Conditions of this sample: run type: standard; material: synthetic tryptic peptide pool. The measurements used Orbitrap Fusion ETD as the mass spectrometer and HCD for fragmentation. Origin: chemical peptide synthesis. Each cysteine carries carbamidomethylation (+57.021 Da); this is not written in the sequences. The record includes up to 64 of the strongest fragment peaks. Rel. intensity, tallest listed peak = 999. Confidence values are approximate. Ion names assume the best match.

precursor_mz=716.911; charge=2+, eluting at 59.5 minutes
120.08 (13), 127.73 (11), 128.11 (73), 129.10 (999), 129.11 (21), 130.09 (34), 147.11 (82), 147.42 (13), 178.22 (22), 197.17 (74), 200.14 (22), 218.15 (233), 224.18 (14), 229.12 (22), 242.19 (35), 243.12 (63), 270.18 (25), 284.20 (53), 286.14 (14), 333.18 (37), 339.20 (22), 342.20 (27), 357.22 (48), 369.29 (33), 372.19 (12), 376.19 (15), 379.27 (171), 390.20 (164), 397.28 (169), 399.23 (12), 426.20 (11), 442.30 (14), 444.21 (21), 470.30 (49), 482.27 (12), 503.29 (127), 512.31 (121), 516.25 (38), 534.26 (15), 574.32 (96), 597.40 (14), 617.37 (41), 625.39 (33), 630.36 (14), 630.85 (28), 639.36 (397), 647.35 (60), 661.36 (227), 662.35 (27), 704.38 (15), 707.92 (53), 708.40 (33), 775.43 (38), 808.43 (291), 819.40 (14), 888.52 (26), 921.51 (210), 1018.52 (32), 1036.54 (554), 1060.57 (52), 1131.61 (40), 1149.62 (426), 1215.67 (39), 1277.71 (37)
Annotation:
y1: 147.11
y2: 218.15
y3: 333.18
y4: 390.20
y5: 503.29
y6: 574.32
y7: 661.36
y8: 808.43
y9: 921.51
y10: 1036.54
y11: 1149.62
y12: 1277.71
y12++: 639.36
b2: 284.20
b3: 397.28
b4: 512.31
b5: 625.39
b11: 1215.67
y1-H2O: 129.10
y1-NH3: 130.09
y2-H2O: 200.14
y4-H2O: 372.19
y10-H2O: 1018.52
y11-H2O: 1131.61
y12-H2O++: 630.36
y12-NH3++: 630.85
b3-H2O: 379.27
a1: 128.11
a3: 369.29
a5: 597.40
precursor-NH3++: 708.40
internal-LD: 229.12
internal-KL: 242.19
internal-LGD: 286.14
internal-LDL: 342.20
internal-KLD: 357.22
internal-DLF: 376.19
internal-KLDL: 470.30
imm(F): 120.08
a1 iso1: 129.11
y7 iso1: 662.35
Peptide call: (ac)-IKLDLFSALGDAK [0.90]
PTMs: acetylation on the N-terminus
Chemical formula: C66H109N15O20
Calculated mass: 1431.7973 Da
Intensity explained: 88%
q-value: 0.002
Observed mass: 1431.807 Da
Order not shown by the fragments: none